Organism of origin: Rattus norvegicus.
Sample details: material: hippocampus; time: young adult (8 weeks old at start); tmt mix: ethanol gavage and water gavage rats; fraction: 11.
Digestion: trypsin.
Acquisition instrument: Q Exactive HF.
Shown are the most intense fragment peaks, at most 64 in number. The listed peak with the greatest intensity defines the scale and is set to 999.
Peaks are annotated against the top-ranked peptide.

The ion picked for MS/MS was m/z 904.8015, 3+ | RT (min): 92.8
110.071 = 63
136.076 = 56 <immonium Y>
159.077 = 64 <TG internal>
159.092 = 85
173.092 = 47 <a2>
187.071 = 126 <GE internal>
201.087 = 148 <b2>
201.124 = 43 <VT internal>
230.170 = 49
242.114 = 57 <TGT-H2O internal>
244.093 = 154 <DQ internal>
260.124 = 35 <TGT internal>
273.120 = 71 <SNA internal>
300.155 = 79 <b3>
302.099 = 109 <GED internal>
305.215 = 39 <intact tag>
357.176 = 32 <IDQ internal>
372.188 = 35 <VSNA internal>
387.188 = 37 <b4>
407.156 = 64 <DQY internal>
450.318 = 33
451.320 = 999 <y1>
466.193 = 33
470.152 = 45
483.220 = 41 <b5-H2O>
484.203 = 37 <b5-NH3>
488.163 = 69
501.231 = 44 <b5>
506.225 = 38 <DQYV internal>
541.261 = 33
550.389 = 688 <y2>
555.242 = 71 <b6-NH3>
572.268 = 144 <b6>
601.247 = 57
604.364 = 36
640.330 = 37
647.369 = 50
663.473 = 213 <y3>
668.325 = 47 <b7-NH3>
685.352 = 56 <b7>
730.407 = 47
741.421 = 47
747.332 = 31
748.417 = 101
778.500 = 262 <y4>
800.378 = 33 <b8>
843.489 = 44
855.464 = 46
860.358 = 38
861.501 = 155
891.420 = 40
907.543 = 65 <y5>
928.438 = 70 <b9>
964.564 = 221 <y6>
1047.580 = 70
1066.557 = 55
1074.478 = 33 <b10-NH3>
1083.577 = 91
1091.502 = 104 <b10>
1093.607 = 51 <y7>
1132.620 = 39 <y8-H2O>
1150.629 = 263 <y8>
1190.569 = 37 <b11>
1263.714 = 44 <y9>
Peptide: AEVSNAIDQYVTGTIGEGEDLVK[+304.2071]
Certainty: firm, 99%
Calculated monoisotopic mass: 2711.3826 Da
Explained intensity: 78%
Backbone bonds with an ion: 19 of 22
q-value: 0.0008
Order not shown by the fragments: A1-E2, T12-T14